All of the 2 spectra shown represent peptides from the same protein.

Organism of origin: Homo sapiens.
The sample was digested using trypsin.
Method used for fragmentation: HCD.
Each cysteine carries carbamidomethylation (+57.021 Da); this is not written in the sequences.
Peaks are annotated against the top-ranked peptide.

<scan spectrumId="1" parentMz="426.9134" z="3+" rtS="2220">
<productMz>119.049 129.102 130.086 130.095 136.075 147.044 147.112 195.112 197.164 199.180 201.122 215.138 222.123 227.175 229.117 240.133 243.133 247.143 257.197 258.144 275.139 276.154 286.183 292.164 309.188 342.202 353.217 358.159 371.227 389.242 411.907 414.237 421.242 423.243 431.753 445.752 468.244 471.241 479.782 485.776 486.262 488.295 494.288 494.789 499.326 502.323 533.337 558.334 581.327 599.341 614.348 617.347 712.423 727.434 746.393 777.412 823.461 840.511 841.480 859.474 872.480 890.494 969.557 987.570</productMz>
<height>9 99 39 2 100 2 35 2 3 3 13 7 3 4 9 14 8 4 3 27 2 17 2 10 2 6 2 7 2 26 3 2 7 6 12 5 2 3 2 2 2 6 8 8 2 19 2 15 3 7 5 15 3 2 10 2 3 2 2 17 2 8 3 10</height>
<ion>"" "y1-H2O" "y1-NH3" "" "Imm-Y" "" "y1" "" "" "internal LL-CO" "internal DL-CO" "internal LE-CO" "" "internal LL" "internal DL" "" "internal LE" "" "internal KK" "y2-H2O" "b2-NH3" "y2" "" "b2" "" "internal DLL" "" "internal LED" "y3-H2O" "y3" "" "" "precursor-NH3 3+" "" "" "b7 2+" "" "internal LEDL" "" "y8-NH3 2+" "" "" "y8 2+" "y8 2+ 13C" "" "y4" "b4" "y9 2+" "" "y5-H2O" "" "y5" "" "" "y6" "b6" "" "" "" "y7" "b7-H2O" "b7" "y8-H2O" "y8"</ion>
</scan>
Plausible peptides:
1. YKKLEDLLEK	0.99

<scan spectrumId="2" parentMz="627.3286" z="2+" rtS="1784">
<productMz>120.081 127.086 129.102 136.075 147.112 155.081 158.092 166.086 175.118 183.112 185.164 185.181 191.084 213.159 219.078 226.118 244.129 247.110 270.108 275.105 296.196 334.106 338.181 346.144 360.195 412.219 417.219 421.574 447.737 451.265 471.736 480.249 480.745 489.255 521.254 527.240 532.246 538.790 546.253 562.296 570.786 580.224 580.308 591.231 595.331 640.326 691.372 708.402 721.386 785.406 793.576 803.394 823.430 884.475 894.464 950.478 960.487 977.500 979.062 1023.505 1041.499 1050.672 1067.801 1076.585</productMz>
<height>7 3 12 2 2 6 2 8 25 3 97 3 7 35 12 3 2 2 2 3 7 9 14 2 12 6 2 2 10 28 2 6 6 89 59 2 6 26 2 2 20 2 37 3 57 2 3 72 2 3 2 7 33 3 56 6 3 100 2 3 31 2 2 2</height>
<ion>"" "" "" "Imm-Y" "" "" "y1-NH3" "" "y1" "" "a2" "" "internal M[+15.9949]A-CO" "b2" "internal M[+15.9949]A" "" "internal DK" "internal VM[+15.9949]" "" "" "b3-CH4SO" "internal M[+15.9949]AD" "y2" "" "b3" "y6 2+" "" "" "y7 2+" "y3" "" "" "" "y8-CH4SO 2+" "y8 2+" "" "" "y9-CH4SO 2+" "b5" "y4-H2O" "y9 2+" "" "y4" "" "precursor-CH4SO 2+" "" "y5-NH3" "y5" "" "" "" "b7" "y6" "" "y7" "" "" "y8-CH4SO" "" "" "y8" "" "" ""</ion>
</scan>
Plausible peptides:
1. LVM[+15.9949]ADKELYR	0.99

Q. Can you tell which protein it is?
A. Negative elongation factor B (NELFB, Q8WX92).

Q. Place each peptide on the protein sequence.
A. YKKLEDLLEK (90-99), LVMADKELYR (130-139).

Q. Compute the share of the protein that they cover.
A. A total of 20 of 580 residues (3%).